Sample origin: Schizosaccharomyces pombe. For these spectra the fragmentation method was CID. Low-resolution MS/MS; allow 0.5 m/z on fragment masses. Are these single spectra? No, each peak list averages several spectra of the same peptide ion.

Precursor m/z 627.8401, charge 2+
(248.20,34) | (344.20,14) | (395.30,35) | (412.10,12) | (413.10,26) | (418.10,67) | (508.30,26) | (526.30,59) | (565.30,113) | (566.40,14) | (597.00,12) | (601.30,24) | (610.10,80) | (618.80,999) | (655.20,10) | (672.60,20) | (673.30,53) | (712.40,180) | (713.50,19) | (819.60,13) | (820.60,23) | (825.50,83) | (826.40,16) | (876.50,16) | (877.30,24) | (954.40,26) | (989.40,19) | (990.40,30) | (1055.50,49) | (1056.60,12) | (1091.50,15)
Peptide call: QATELFFGITK (confidence 99%)
Bond coverage: 7 of 10
From protein: Probable coatomer subunit gamma (sec21, P87140)
Residues: 61-71
Taxon: Schizosaccharomyces pombe
Residues whose order the peaks leave open: Q1-A2, G8-I9, T10-K11
Peaks accounted for: prec-18^2 = 618.80, y(6) = 712.40, y(5) = 565.30, y(7) = 825.50, y(4) = 418.10, b(5)-17 = 526.30, b(6)-17 = 673.30, y(9) = 1055.50, y(2) = 248.20, b(9)-17 = 990.40, y(8) = 954.40, b(4)-17 = 413.10, b(8)-17 = 877.30, y(6) iso1 = 713.50, y(7) iso1 = 826.40, b(10)-17 = 1091.50, y(5) iso1 = 566.40, y(9) iso1 = 1056.60